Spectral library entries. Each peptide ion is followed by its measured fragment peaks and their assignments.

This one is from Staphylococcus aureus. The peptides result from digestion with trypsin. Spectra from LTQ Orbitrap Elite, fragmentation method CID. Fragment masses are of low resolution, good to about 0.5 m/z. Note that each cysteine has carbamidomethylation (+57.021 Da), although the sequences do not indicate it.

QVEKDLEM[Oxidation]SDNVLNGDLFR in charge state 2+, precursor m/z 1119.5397
435.4 <8.3> (y3)
583.4 <6.2> (b5-17)
721.5 <13.0> (y6)
834.6 <13.2> (y7)
941.8 <12.0> (y16^2)
1006.3 <12.2> (y17^2)
1007.1 <5.6>
1047.7 <38.8> (y9)
1048.7 <33.5>
1070.8 <8.1>
1077.7 <10.6>
1079.0 <100.0>
1079.8 <80.2>
1081.0 <8.2>
1084.5 <12.1>
1087.5 <25.8>
1088.3 <26.7>
1089.8 <8.6>
1093.6 <6.3>
1094.9 <6.2>
1097.7 <9.4>
1098.9 <7.9>
1101.9 <45.1>
1102.8 <62.0>
1103.7 <5.7>
1104.7 <5.8>
1110.7 <7.0> (parent-18^2)
1162.9 <6.4> (y10)
1173.8 <5.7> (b10-18)
1174.7 <14.4> (b10-17)
1175.6 <7.3> (b10-17 isotope)
1191.8 <6.3> (b10)
1249.7 <8.3> (y11)
1332.8 <6.5>
1396.9 <9.3> (y12)
1501.1 <5.8>
1525.9 <8.0> (y13)
1639.0 <9.5> (y14)
1639.9 <7.4> (y14 isotope)
1754.0 <5.9> (y15)
Probability: 99%